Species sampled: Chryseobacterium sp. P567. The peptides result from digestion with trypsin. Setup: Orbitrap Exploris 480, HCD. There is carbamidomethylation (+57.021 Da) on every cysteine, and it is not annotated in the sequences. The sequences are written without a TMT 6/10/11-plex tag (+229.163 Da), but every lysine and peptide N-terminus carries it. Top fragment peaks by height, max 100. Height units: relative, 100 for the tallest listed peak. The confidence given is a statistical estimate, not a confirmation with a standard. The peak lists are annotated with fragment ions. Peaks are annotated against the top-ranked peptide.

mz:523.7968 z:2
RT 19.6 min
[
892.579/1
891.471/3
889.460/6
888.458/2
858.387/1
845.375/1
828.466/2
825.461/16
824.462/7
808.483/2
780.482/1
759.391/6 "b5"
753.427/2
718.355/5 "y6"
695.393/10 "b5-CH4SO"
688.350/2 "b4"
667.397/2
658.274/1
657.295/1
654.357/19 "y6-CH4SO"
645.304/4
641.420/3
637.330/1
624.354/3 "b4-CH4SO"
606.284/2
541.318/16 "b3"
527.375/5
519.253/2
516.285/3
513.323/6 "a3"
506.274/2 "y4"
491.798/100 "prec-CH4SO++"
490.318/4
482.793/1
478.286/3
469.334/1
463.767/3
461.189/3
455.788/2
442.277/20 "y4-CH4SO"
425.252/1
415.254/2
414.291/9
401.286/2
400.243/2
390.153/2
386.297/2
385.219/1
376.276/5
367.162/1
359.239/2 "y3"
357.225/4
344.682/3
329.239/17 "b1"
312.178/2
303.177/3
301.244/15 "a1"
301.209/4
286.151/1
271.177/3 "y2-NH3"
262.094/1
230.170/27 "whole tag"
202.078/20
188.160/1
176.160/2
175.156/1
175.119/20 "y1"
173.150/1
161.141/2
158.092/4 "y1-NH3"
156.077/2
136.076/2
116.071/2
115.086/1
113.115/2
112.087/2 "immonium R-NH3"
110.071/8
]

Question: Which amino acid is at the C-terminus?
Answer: Arginine, symbol R.

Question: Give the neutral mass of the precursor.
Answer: Taking the proton mass 1.00728 off the m/z and then multiplying by 2 gives 1045.579 Da.

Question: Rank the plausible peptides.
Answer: VPDM[Oxidation]AIR
Confidence in the match: strong
Competing matches: none